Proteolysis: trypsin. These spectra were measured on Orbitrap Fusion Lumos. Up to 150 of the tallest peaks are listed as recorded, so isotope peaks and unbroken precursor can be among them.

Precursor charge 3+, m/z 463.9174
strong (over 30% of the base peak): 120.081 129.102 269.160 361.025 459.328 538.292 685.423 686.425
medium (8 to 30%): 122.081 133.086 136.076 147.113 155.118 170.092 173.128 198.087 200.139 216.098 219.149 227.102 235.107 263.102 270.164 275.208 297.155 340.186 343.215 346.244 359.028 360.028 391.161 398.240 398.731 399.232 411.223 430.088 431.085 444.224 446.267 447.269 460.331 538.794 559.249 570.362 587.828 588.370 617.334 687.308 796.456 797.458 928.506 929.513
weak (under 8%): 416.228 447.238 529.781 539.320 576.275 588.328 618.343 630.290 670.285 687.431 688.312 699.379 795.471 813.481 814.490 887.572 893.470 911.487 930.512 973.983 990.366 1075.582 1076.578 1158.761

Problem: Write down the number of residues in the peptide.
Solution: 13 residues long.

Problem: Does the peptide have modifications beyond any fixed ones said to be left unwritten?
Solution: No modification to report.

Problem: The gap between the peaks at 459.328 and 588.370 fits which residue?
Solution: A difference of 129.042 is observed; it matches glutamate (E), residue mass 129.043.

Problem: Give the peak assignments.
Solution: 147.11 [y1] | 275.21 [y2] | 346.24 [y3] | 459.33 [y4] | 588.37 [y5] | 685.42 [y6] | 343.22 [y6++] | 813.48 [y7] | 928.51 [y8] | 1075.58 [y9] | 538.29 [y9++] | 587.83 [y10++] | 216.10 [b3] | 129.10 [y1-H2O] | 570.36 [y5-H2O] | 795.47 [y7-H2O] | 796.46 [y7-NH3] | 398.24 [y7-H2O++] | 398.73 [y7-NH3++] | 911.49 [y8-NH3] | 529.78 [y9-NH3++] | 198.09 [b3-H2O] | 297.16 [b4-H2O] | 444.22 [b5-H2O] | 559.25 [b6-H2O] | 687.31 [b7-H2O] | 200.14 [int(AK)] | 227.10 [int(PE)] | 235.11 [int(FD-CO)] | 263.10 [int(FD)] | 340.19 [int(PEL)] | 391.16 [int(FDQ)] | 411.22 [int(PELA)] | 539.32 [int(PELAK)] | 120.08 [imm(F)] | 399.23 [y7-NH3++ M+1] | 460.33 [y4 M+1] | 538.79 [y9++ M+1] | 588.33 [y10++ M+1] | 686.43 [y6 M+1] | 687.43 [y6 M+2] | 688.31 [b7-H2O M+1] | 797.46 [y7-NH3 M+1] | 814.49 [y7 M+1] | 929.51 [y8 M+1] | 930.51 [y8 M+2] | 1076.58 [y9 M+1]

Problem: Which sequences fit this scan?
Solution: {"GGTVFDQPELAKK": "99%"}